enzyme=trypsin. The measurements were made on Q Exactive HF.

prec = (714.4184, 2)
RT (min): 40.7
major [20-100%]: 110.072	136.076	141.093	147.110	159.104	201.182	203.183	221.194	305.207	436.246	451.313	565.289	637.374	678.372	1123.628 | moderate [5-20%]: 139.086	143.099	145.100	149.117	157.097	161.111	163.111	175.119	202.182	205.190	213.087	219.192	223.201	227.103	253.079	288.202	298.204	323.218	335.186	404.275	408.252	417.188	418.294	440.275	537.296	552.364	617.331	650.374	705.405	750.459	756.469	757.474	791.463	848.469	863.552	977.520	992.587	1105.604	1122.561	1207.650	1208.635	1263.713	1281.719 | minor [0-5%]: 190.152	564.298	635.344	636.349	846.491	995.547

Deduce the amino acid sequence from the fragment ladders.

The 2+ precursor at m/z 714.4184 corresponds to a neutral mass of 1426.822 Da.

y ions: C-terminus first, starting mass water plus a proton (19.018):
y1 451.313: +432.295 = K(+304.21)
y 637.374: +186.061 = a gap, perhaps W, or A + D, or E + G
y 750.459: +113.085 = L/I
y 863.552: +113.093 = L/I
y 992.587: +129.035 = E
Last y ion to MH+: 435.24 = M with the terminal +304.21

With a proton (1.007) as the starting point, the b ladder from the N-terminus reads:
b1 436.246: +435.239 = M with the terminal +304.21
b2 565.289: +129.043 = E
b3 678.372: +113.083 = L/I
b4 791.463: +113.091 = L/I
b5 848.469: +57.006 = G
b6 977.520: +129.051 = E
Remaining mass between the last b ion and MH+ - H2O: 432.30 = K(+304.21)

The matched peptide reads [iTRAQ8plex]-MEILGEK[iTRAQ8plex] and has a calculated mass of 1426.832 Da. Telling L from I takes more than these masses.

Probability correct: 0.99
Interpreted peaks: y1 (451.31), y3 (637.37), y4 (750.46), y5 (863.55), y6 (992.59), b1 (436.25), b2 (565.29), b3 (678.37), b4 (791.46), b5 (848.47), b6 (977.52), a1 (408.25), a2 (537.30), a3 (650.37), precursor-H2O^2+ (705.41), intact tag (305.21)